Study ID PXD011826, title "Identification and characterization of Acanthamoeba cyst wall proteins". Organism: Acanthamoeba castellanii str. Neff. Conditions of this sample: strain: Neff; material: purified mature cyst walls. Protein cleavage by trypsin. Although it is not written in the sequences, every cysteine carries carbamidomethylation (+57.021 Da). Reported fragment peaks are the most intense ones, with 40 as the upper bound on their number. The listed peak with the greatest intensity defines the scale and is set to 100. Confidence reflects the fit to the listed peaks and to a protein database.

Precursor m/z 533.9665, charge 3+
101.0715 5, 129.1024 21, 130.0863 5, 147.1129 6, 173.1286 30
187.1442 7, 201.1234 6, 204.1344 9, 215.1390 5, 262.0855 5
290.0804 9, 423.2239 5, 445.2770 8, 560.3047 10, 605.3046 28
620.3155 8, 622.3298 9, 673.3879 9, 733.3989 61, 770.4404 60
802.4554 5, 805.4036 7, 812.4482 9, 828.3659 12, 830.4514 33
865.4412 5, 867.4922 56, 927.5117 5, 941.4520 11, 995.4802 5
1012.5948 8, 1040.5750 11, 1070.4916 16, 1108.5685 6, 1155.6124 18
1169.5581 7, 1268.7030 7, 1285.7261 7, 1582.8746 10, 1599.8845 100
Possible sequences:
1. LYRGDKPPLDLQGK (secure, 99%)
Modified residues: none
Molecular formula: C72H118N20O21
Calculated mass: 1598.8780 Da
Cleavages seen: 9 of 13
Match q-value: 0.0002
Source protein: Phosphoribosyltransferase (ACA1_162000, L8GYJ4)
Location: 59-72
Protein's organism: Acanthamoeba castellanii
Peak assignments:
101.0715 5 imm Q, 129.1024 21 y1-H2O, 130.0863 5 y1-NH3, 147.1129 6 y1, 173.1286 30 none
187.1442 7 none, 201.1234 6 none, 204.1344 9 y2, 215.1390 5 none, 262.0855 5 none
290.0804 9 none, 423.2239 5 internal-PPLD, 445.2770 8 y4, 560.3047 10 y5, 605.3046 28 b5
620.3155 8 none, 622.3298 9 none, 673.3879 9 y6, 733.3989 61 b6, 770.4404 60 y7
802.4554 5 a7, 805.4036 7 none, 812.4482 9 b7-H2O, 828.3659 12 none, 830.4514 33 b7
865.4412 5 none, 867.4922 56 y8, 927.5117 5 b8, 941.4520 11 none, 995.4802 5 none
1012.5948 8 none, 1040.5750 11 none, 1070.4916 16 none, 1108.5685 6 none, 1155.6124 18 b10
1169.5581 7 none, 1268.7030 7 b11, 1285.7261 7 none, 1582.8746 10 none, 1599.8845 100 prec